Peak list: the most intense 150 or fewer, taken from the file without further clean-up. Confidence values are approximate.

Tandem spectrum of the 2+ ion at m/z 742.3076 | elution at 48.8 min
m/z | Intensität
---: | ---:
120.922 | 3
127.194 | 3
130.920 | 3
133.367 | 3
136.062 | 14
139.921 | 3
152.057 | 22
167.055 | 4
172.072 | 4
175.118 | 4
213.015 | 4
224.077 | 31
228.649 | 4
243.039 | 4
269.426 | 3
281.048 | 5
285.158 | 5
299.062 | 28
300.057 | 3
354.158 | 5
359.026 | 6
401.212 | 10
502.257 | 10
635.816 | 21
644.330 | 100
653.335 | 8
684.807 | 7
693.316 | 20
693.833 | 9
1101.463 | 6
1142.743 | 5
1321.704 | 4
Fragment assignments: 175.118 -> y1; 401.212 -> y3; 172.072 -> b2; 285.158 -> b3; 1101.463 -> y10-H3PO4; 693.316 -> parent-H3PO4 2+
Proposed sequence: NGLPGS[Phospho]RPGS[Phospho]PER (confidence 90%)
Chemical formula: C54H92N20O25P2; Precursor mass error: -0.8 ppm; Backbone bonds with an ion: 4 of 12; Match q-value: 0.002; Protein match: Histone acetyltransferase KAT5 (KAT5, Q92993); Protein's organism: Homo sapiens; Residues the ladder does not order: N1-G2, P4-S10, P11-E12

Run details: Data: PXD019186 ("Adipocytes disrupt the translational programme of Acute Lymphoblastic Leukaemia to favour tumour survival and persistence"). In terms of species, the sample is from Homo sapiens. Sample details: strain: Nalm-6; material: leukaemia cells isolated from co-culture; health: acute lymphoblastic leukaemia; medium: RPMI 1640 with 10% FBS; extract: phosphopeptides (TiO2 enrichment). Cleavage enzyme: trypsin. Acquisition was done on Q Exactive.